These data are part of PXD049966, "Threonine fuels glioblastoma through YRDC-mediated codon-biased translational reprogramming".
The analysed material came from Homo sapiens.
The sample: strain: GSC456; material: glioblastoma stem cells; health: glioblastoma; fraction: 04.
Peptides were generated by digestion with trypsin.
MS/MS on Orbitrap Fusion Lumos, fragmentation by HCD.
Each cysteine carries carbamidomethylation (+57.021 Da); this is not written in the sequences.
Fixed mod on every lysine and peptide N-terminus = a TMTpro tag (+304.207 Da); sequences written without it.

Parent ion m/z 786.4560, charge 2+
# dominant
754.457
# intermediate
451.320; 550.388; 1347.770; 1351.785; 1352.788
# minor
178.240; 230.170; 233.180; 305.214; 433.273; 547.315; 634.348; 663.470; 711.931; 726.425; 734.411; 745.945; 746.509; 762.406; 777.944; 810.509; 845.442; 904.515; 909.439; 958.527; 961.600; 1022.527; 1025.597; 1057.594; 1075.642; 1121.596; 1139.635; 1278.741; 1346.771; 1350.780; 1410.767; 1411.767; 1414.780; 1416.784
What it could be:
1. QNSQM[Oxidation]IVK (high, 99%)
Modified residues: oxidation on M5
Chemical formula: C55[13C]14H120N14[15N]4O20S
Monoisotopic mass: 1570.8998 Da
Bond coverage: 7 of 7
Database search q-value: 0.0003
From protein: Unconventional myosin-XVIIIa (MYO18A, Q92614)
Protein positions: 130-137
Species: Homo sapiens
Fragment ions:
305.214: intact tag
433.273: b1
451.320: y1
547.315: b2
550.388: y2
634.348: b3
663.470: y3
734.411: a4
746.509: y4-CH4SO
754.457: prec-CH4SO²⁺
762.406: b4
777.944: prec-NH3²⁺
810.509: y4
845.442: b5-CH4SO
909.439: b5
958.527: b6-CH4SO
961.600: y6-CH4SO
1022.527: b6
1025.597: y6
1057.594: b7-CH4SO
1075.642: y7-CH4SO
1121.596: b7
1139.635: y7